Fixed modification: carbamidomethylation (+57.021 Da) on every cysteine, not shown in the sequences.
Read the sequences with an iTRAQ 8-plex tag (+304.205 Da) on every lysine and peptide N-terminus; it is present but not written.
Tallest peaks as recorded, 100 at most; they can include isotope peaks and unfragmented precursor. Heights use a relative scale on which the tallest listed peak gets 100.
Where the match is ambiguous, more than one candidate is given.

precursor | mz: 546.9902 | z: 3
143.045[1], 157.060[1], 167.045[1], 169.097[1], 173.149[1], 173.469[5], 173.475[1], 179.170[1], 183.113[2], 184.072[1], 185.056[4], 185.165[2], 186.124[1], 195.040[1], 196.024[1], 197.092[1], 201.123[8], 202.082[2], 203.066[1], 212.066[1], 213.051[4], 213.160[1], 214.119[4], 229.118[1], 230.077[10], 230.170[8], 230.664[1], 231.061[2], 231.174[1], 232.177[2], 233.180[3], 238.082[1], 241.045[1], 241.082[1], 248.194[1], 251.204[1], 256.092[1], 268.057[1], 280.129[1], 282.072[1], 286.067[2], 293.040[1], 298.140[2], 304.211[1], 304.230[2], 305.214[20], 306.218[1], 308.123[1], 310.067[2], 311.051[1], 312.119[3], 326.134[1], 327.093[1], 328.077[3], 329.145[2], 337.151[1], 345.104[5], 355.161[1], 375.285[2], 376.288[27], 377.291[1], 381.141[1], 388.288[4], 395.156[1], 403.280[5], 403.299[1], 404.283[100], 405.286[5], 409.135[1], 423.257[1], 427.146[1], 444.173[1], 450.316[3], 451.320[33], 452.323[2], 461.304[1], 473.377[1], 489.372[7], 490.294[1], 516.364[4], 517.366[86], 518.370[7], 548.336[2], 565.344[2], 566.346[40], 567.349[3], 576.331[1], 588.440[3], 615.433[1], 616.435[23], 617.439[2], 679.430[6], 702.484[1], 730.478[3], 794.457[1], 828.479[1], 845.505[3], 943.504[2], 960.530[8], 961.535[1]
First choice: VIVNDDLDK (confidence 0.99)
PTMs: only the fixed ones | Elemental formula: C58[13C]14H123N17[15N]2O23 | Calculated mass: 1637.9450 Da | Cleavages seen: 8 of 8 | Species: Saccharomyces cerevisiae
Peak annotations: int(IV-CO) at 185.165 | int(VN-CO) at 186.124 | int(DL-CO) at 201.123 | int(ND-CO) at 202.082 | int(DD-CO) at 203.066 | int(IV) at 213.160 | int(VN) at 214.119 | int(DL) at 229.118 | int(ND) at 230.077 | int(DD) at 231.061 | intact tag at 305.214 | intact tag isotope at 306.218 | int(VND) at 329.145 | int(NDD) at 345.104 | a1 at 376.288 | a1 isotope at 377.291 | b1 at 404.283 | b1 isotope at 405.286 | int(VNDD) at 444.173 | y1 at 451.320 | y1 isotope at 452.323 | a2 at 489.372 | b2 at 517.366 | b2 isotope at 518.370 | y2-H2O at 548.336 | y2 at 566.346 | y2 isotope at 567.349 | a3 at 588.440 | b3 at 616.435 | b3 isotope at 617.439 | y3 at 679.430 | a4 at 702.484 | b4 at 730.478 | y4 at 794.457 | b5-NH3 at 828.479 | b5 at 845.505 | b6-NH3 at 943.504 | b6 at 960.530 | b6 isotope at 961.535

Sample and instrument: Species of origin: Saccharomyces cerevisiae. Digestion of the proteins employed trypsin. Method used for fragmentation: HCD.